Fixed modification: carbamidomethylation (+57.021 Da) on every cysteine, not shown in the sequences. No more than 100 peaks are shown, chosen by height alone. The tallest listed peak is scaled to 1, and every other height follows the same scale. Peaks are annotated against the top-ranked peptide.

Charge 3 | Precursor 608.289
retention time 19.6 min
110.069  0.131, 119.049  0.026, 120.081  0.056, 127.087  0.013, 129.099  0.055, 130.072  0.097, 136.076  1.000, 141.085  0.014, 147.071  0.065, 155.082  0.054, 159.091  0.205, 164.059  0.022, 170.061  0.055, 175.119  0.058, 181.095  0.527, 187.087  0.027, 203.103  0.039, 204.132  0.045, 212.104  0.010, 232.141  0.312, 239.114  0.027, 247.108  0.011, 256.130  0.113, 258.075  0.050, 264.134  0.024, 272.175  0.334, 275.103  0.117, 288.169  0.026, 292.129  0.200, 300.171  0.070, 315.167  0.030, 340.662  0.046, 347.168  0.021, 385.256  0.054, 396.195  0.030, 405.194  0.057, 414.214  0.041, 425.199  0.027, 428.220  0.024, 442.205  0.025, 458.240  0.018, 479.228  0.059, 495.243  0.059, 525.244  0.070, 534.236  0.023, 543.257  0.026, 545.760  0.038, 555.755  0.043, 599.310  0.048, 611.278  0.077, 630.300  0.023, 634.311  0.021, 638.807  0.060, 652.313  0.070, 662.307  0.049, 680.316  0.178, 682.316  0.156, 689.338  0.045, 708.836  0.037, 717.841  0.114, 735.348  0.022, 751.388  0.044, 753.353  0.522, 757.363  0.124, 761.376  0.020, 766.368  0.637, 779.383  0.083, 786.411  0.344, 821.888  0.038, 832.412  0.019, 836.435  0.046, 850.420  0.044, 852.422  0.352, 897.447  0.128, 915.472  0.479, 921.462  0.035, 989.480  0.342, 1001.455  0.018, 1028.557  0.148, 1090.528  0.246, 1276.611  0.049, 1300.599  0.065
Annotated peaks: 175.12 -> y1, 232.14 -> y2, 347.17 -> y3, 611.28 -> y5, 682.32 -> y6, 753.35 -> y7, 852.42 -> y8, 989.48 -> y9, 495.24 -> y9++, 1090.53 -> y10, 1276.61 -> y11, 638.81 -> y11++, 689.34 -> y12++, 717.84 -> y13++, 766.37 -> y14++, 292.13 -> b2, 247.11 -> y4-NH3++, 735.35 -> y7-H2O, 630.30 -> y11-NH3++, 708.84 -> y13-H2O++, 757.36 -> y14-H2O++, 821.89 -> y15-NH3++, 275.10 -> b2-NH3, 264.13 -> a2, 127.09 -> int PG-CO, 155.08 -> int PG, 239.11 -> int TH, 256.13 -> int PGT, 543.26 -> int PGTWT, 680.32 -> int PGTWTH, 110.07 -> imm H, 136.08 -> imm Y, 159.09 -> imm W
Candidate: YQPGTWTHVAATYDGR, probability 99%
Mods: none
Elemental formula: C82H115N23O25
Calculated monoisotopic mass: 1821.8434 Da
Matched intensity: 59%
Cleavages seen: 13 of 15
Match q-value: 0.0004
Source protein: Pappalysin-2 (PAPPA2, Q9BXP8)
Position in protein: 359-374
Residues whose order the peaks leave open: Y1-Q2, T12-Y13

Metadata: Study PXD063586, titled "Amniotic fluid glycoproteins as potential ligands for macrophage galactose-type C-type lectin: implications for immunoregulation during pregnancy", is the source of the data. The sample analysed here came from Homo sapiens. The study tests whether human amniotic fluid glycoproteins bind the macrophage galactose-type C-type lectin (MGL, CLEC10A), a possible immunoregulatory route during pregnancy. Amniotic fluid proteins were isolated by MGL pull-down and by the GalNAc-binding lectins WFL and VVL, and identified by LC-MS/MS. MGL-isolated proteins were also separated by gel into fractions. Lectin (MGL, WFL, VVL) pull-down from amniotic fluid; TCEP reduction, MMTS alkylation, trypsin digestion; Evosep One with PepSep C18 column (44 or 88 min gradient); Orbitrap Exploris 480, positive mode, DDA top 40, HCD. Sample details: material: amniotic fluid. Digestion enzyme: trypsin. Instrument = Orbitrap Exploris 480.